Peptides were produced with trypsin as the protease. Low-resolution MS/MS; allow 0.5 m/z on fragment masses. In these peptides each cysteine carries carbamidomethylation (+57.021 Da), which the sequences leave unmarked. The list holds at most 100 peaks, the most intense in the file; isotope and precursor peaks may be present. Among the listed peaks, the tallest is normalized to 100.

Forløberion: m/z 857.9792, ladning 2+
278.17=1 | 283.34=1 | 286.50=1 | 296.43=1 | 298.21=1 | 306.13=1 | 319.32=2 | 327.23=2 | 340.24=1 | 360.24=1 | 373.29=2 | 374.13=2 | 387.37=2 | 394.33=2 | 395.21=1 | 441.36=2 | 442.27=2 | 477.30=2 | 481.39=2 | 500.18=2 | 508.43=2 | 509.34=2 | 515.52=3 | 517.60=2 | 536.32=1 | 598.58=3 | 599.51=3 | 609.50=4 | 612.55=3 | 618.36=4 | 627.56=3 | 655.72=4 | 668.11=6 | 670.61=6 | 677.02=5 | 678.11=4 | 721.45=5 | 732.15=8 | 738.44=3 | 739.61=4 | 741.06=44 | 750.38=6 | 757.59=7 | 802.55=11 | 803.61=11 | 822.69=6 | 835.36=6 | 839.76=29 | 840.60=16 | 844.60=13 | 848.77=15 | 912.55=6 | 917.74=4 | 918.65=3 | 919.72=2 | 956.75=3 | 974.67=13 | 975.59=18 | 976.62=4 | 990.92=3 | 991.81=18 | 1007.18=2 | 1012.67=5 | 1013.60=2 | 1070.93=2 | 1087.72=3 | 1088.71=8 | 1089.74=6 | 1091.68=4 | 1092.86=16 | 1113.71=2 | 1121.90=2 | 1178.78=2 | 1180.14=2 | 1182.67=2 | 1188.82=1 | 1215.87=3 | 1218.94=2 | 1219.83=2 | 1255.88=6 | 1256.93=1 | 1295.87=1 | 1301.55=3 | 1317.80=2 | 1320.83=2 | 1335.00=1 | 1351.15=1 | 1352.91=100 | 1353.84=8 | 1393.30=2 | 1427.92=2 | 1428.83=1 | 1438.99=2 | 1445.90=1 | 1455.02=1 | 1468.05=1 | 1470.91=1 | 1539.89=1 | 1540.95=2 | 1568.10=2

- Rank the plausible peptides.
  FSKPYTFSSAVLVIR
ID confidence: almost certain

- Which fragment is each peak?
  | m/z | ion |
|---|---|
| 1352.91 | y12 |
| 741.06 | y13++ |
| 991.81 | y9 |
| 1092.86 | y10 |
| 848.77 | precursor-H2O++ |
| 844.60 | y8 |
| 974.67 | y9-NH3 |
| 1353.84 | y12 M+1 |
| 1088.71 | a10 |
| 757.59 | y7 |
| 1255.88 | y11 |
| 670.61 | y6 |
| 677.02 | y12++ |
| 739.61 | y7-H2O |
| 1215.87 | b11 |
| 387.37 | y3 |
| 1427.92 | b13 |
| 1428.83 | b13 M+1 |
| 1256.93 | y11 M+1 |